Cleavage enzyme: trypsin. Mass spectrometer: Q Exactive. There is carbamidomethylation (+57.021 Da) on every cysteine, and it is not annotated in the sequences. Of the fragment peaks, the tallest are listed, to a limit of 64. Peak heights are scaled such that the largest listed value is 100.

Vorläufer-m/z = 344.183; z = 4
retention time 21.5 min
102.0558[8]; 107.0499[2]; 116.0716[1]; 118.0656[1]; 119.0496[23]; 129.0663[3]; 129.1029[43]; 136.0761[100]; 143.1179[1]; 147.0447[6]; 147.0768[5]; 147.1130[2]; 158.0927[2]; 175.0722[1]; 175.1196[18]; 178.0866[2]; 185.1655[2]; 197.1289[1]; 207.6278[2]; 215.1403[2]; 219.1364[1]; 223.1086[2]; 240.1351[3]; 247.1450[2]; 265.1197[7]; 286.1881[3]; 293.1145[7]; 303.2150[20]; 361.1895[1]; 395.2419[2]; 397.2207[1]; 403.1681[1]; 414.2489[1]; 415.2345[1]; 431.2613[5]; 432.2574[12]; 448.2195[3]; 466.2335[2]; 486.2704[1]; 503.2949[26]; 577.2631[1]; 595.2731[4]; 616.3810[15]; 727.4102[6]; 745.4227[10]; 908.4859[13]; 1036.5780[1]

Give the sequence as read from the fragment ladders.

Precursor m/z = 344.183, charge = 4+, neutral mass = 1372.703 Da.

With water plus a proton (19.018) as the starting point, the y ladder from the C-terminus reads:
y1 175.1196: +156.1018 = R
y2 303.2150: +128.0954 = K
y3 432.2574: +129.0424 = E
y4 503.2949: +71.0375 = A
y5 616.3810: +113.0861 = L/I
y6 745.4227: +129.0417 = E
y7 908.4859: +163.0632 = Y
y8 1036.5780: +128.0921 = K
Last y ion to whole peptide (MH+): 337.13 = residues left unassigned

Together the steps give <337.13>KYELAEKR, with each open stretch written as its mass. Leu and Ile weigh the same, so both are written L.

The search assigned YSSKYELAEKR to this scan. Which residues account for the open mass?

Gap 337.13 -> YSS (337.127)
Total: 1372.699 Da calculated, 1372.703 Da from the precursor.

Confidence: near certain, 99%
Annotation: {"102.0558": "imm. E", "136.0761": "imm. Y", "147.0768": "internal-SS-CO", "158.0927": "y1-NH3+", "175.0722": "internal-SS", "175.1196": "y1+", "207.6278": "y3-H2O++", "223.1086": "a2+", "265.1197": "internal-YE-CO", "286.1881": "y2-NH3+", "293.1145": "internal-YE", "303.2150": "y2+", "414.2489": "y3-H2O+", "415.2345": "y3-NH3+", "432.2574": "y3+", "448.2195": "b4-H2O+", "466.2335": "b4+", "486.2704": "y4-NH3+", "503.2949": "y4+", "616.3810": "y5+", "727.4102": "y6-H2O+", "745.4227": "y6+", "908.4859": "y7+", "1036.5780": "y8+"}